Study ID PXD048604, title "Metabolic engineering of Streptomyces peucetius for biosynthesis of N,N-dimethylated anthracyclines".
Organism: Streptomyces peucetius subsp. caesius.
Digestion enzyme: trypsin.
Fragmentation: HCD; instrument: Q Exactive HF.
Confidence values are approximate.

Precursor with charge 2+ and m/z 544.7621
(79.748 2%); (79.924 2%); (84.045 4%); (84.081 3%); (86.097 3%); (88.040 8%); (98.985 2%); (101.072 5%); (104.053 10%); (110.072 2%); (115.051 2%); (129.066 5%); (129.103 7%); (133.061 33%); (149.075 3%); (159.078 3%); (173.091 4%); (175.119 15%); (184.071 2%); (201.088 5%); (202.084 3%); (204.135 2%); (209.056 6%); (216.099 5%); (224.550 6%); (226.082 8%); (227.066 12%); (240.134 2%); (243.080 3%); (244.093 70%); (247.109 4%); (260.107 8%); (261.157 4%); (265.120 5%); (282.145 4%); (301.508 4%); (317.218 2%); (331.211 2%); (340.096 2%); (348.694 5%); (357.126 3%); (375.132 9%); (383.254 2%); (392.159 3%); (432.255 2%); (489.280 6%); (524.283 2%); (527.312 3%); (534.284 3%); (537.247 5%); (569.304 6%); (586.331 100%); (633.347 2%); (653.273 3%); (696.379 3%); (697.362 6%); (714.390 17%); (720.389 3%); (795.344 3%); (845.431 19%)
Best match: DQMQPGTGVR - near certain, 99%
Modified residues: none | Formula: C43H73N15O16S | Theoretical neutral mass: 1087.5080 Da | Precursor error: +1.5 ppm | Bonds covered: 7 of 9 | Measured neutral mass: 1087.510 Da | Residues the ladder does not order: D1-Q2, G8-V9
Peak annotations:
(79.748 2%) ?; (79.924 2%) ?; (84.045 4%) immonium Q-NH3; (84.081 3%) ?; (86.097 3%) ?; (88.040 8%) a1; (98.985 2%) ?; (101.072 5%) immonium Q; (104.053 10%) immonium M; (110.072 2%) ?; (115.051 2%) ?; (129.066 5%) ?; (129.103 7%) ?; (133.061 33%) ?; (149.075 3%) ?; (159.078 3%) internal GT; (173.091 4%) ?; (175.119 15%) y1; (184.071 2%) ?; (201.088 5%) ?; (202.084 3%) ?; (204.135 2%) ?; (209.056 6%) ?; (216.099 5%) a2; (224.550 6%) ?; (226.082 8%) b2-H2O; (227.066 12%) b2-NH3; (240.134 2%) ?; (243.080 3%) ?; (244.093 70%) b2; (247.109 4%) ?; (260.107 8%) internal QM; (261.157 4%) ?; (265.120 5%) ?; (282.145 4%) ?; (301.508 4%) ?; (317.218 2%) ?; (331.211 2%) y3; (340.096 2%) ?; (348.694 5%) y7-H2O²⁺; (357.126 3%) b3-H2O; (375.132 9%) b3; (383.254 2%) ?; (392.159 3%) ?; (432.255 2%) y4; (489.280 6%) y5; (524.283 2%) ?; (527.312 3%) ?; (534.284 3%) ?; (537.247 5%) ?; (569.304 6%) y6-NH3; (586.331 100%) y6; (633.347 2%) ?; (653.273 3%) ?; (696.379 3%) y7-H2O; (697.362 6%) y7-NH3; (714.390 17%) y7; (720.389 3%) ?; (795.344 3%) ?; (845.431 19%) y8